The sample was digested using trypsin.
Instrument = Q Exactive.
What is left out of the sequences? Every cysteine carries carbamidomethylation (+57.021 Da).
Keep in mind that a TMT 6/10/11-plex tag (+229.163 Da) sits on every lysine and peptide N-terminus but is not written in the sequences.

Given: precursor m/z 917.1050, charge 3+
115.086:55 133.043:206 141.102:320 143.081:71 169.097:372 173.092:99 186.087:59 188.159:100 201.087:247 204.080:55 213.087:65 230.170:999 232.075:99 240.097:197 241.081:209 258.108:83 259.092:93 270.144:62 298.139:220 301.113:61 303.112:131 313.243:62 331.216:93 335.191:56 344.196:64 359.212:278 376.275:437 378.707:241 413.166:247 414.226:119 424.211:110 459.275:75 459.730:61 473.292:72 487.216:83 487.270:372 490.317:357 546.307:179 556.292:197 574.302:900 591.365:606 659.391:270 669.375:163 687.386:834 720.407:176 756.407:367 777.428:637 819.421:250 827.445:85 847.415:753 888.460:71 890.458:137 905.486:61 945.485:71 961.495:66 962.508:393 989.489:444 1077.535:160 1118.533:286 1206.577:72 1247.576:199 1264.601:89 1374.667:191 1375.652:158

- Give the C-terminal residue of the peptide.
  K, lysine.

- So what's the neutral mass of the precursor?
  2748.293 Da, which is the difference m/z − 1.00728 multiplied by 3.

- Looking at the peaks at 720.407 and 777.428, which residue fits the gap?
  The residue matching the gap of 57.021 is glycine (G), residue mass 57.021.

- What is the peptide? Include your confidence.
  1) EQSICAAEEQPAEDGQGETNK, 0.99

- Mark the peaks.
  376.275 y1
490.317 y2
591.365 y3
720.407 y4
777.428 y5
905.486 y6
962.508 y7
1077.535 y8
1206.577 y9
1374.667 y11
359.212 b1
487.270 b2
574.302 b3
687.386 b4
847.415 b5
989.489 b7
1118.533 b8
1247.576 b9
473.292 y2-NH3
888.460 y6-NH3
945.485 y7-NH3
556.292 b3-H2O
669.375 b4-H2O
331.216 a1
459.275 a2
546.307 a3
659.391 a4
819.421 a5
961.495 a7
115.086 internal AA-CO
141.102 internal PA-CO
143.081 internal AA
169.097 internal PA
173.092 internal AE-CO
186.087 internal GQ
201.087 internal AE
204.080 internal CA-CO
232.075 internal CA
240.097 internal EQ-H2O
241.081 internal EE-H2O
258.108 internal EQ
259.092 internal EE
298.139 internal PAE
301.113 internal DGQ
303.112 internal CAA
413.166 internal PAED
133.043 immonium C(cam)
230.170 tag ion

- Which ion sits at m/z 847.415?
  Ion: b5. m/z: 847.415. Corresponds to the first 5 residues (EQSIC), charge 1+.

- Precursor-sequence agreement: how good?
  Since the calculated m/z is 917.1044, the error works out to +0.6 ppm.

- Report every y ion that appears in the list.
  y1, y2, y3, y4, y5, y6, y7, y8, y9 and y11.

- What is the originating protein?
  Translocation protein SEC63 homolog (SEC63, Q9UGP8), residues 486 to 506.